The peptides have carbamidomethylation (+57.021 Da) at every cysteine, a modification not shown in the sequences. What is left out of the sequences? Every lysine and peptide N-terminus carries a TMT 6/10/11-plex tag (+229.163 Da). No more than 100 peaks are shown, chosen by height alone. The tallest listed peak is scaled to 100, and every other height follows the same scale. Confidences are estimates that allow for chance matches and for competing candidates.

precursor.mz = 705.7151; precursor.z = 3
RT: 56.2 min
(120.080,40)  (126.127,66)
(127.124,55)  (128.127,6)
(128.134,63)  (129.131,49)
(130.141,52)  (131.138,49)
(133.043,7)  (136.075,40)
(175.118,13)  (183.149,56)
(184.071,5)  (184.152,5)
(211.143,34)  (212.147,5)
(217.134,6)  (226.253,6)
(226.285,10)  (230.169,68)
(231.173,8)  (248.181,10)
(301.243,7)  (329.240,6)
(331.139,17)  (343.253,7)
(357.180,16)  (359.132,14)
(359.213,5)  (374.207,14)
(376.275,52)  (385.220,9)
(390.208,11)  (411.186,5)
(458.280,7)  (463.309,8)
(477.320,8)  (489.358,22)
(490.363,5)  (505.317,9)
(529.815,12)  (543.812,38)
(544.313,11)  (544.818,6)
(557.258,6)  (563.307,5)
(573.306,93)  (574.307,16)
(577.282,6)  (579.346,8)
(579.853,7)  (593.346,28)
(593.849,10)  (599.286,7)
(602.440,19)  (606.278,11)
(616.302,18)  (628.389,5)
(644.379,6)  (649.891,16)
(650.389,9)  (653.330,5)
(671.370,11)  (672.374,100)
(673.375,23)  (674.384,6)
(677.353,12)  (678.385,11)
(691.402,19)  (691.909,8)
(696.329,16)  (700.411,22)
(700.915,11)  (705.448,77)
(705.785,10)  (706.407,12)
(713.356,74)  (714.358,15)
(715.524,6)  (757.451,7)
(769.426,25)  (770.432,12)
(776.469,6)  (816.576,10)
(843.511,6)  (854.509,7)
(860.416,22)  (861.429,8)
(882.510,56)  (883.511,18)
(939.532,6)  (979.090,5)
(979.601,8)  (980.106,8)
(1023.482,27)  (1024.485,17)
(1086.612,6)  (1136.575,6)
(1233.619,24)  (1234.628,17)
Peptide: VEDVPIPIYFPPESQR
Probability: 0.99
Other candidates: -
Modified residues: only the fixed ones
Calculated mass: 2114.1251 Da
Precursor mass error: -0.8 ppm
Matched intensity: 65%
Bonds covered: 13 of 15
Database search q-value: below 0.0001
Organism: Homo sapiens
Order taken from the database: P12-E13, S14-Q15
Assignments: immonium F = 120.08, reporter ion = 126.13, reporter ion = 127.12, reporter ion = 128.13, reporter ion = 128.13, reporter ion = 129.13, reporter ion = 130.14, reporter ion = 131.14, immonium Y = 136.08, y1+ = 175.12, int. PI-CO = 183.15, int. PI-CO 13C = 184.15, int. PI = 211.14, int. PI 13C = 212.15, tag ion = 230.17, tag ion 13C = 231.17, a1+ = 301.24, b1+ = 329.24, y6++ = 357.18, int. PIY = 374.21, y3+ = 390.21, int. PPES = 411.19, b2+ = 458.28, b3+ = 573.31, b3+ 13C = 574.31, y5+ = 616.30, a4+ = 644.38, b4+ = 672.37, b4+ 13C = 673.38, b4+ 13C2 = 674.38, y6-NH3+ = 696.33, y6+ = 713.36, y6+ 13C = 714.36, b5+ = 769.43, b5+ 13C = 770.43, y7+ = 860.42, b6+ = 882.51, b6+ 13C = 883.51, y8+ = 1023.48, y8+ 13C = 1024.49, y9+ = 1136.58, y10+ = 1233.62, y10+ 13C = 1234.63

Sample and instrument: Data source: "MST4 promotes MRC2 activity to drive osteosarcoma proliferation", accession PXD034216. Organism: Homo sapiens. Sample conditions: strain: SaOS-2; material: osteosarcoma cells; tmt mix: MST4 overexpression and empty vector control, three replicates each. Protein cleavage by trypsin. Instrument used: Orbitrap Fusion. Fragmentation used: HCD.